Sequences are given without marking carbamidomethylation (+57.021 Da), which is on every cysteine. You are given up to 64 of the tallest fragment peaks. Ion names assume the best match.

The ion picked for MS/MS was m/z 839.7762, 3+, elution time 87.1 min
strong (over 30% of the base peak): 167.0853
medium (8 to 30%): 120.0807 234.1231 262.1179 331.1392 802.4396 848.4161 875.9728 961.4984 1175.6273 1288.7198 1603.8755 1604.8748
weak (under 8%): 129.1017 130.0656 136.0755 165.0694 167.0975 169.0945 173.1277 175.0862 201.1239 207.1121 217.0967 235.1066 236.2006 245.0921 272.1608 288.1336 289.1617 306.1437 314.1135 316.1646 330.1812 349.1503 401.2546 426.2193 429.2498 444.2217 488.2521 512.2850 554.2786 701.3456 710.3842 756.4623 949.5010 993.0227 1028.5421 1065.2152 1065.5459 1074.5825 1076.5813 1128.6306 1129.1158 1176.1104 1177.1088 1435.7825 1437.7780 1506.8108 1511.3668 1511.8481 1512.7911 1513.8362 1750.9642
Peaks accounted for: 289.1617 = y2 | 426.2193 = y3 | 554.2786 = y4 | 701.3456 = y5 | 848.4161 = y6 | 961.4984 = y7 | 1074.5825 = y8 | 1175.6273 = y9 | 1288.7198 = y10 | 1435.7825 = y11 | 1506.8108 = y12 | 1603.8755 = y13 | 802.4396 = y13^2 | 875.9728 = y14^2 | 949.5010 = y15^2 | 993.0227 = y16^2 | 1028.5421 = y17^2 | 262.1179 = b2 | 349.1503 = b3 | 245.0921 = b2-17 | 331.1392 = b3-18 | 444.2217 = b4-18 | 234.1231 = a2 | 173.1277 = int(SI-28) | 201.1239 = int(SI) | 207.1121 = int(FS-28) | 217.0967 = int(FS-18) | 235.1066 = int(FS) | 272.1608 = int(SIA) | 288.1336 = int(ASF-18) | 306.1437 = int(ASF) | 316.1646 = int(FPA) | 429.2498 = int(PAFI) | 120.0807 = F immonium | 1604.8748 = y13 M+1
Peptide candidates:
1) NFSIASFFPAFITLLFFQHNR (confident)
Modified residues: none
Monoisotopic mass: 2516.3005 Da
Precursor error: +2.5 ppm
Share of listed intensity explained: 62%
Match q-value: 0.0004
From protein: Protein FAM8A1 (FAM8A1, Q9UBU6)
Location: 375-395

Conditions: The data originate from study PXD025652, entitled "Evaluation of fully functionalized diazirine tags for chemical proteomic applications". This one is from Homo sapiens. Proteolysis: trypsin. MS instrument: Orbitrap Fusion Lumos | fragmentation: HCD.